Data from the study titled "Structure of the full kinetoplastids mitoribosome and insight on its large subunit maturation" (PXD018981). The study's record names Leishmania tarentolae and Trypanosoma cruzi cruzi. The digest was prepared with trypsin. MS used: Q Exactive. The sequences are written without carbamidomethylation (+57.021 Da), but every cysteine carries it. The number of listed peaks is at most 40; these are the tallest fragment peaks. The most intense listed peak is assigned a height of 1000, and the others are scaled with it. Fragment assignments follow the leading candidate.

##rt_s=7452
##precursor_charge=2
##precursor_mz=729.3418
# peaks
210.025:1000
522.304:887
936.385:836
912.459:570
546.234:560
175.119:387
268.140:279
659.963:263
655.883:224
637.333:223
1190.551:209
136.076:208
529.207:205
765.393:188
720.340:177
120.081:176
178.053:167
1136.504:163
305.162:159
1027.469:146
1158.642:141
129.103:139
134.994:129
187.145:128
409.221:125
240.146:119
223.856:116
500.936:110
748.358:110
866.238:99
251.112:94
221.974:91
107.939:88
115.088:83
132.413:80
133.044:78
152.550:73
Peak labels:
y4 522.304
b7 936.385
y7 912.459
b4 546.234
y1 175.119
b2 268.140
y5 637.333
y9 1190.551
immonium Y 136.076
b4-NH3 529.207
y6 765.393
parent-H2O++ 720.340
immonium F 120.081
b9 1136.504
y2-NH3 305.162
y3 409.221
a2 240.146
y6-NH3 748.358
b2-NH3 251.112
Best hit: [Gln->pyro-Glu]-QRYDFQDLSFR, probability 0.99
PTMs: cyclisation to pyroglutamate on the N-terminus | Elemental formula: C66H92N18O20 | Backbone bonds with an ion: 8 of 10 | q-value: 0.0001 | Measured neutral mass: 1456.669 Da | Order not fixed by the main ion series: Q1-R2, Y3-D4